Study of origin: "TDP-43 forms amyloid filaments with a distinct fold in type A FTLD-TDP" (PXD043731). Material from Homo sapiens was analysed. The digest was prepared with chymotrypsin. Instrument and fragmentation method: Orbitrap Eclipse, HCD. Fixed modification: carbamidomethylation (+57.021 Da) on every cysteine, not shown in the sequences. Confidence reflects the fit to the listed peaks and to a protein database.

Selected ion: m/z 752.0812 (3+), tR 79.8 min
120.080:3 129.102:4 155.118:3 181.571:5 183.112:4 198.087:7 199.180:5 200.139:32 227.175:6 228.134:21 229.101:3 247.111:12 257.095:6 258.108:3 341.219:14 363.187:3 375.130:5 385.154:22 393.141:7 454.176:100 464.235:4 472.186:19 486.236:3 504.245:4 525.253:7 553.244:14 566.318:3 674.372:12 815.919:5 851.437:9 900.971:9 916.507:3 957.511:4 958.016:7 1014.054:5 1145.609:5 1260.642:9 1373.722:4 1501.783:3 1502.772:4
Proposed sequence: NIIIVAEGAIDTQNKPITSEK
Confidence in the match: 0.99
Other possibilities: -
Modifications: none
Calculated monoisotopic mass: 2253.2216 Da
Intensity explained: 39%
Bonds covered: 13 of 20
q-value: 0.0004
Protein: ATP-dependent 6-phosphofructokinase, platelet type (PFKP, Q01813)
Taxon: Homo sapiens
Measured neutral mass: 2253.222 Da
Residues whose order the peaks leave open: N1-I2, G8-A9, T12-Q13, N14-K15, P16-I17, S19-K21
Fragment matches:
200.139  a2
228.134  b2
341.219  b3
674.372  y6
900.971  y17++
1260.642  y11
851.437  y16++
958.016  y18++ 13C
815.919  y15++
1145.609  y10
1014.054  y19++
957.511  y18++
129.102  y1-H2O
1373.722  y12
464.235  y4
258.108  internal AEG
1501.783  y14
916.507  y8
363.187  y3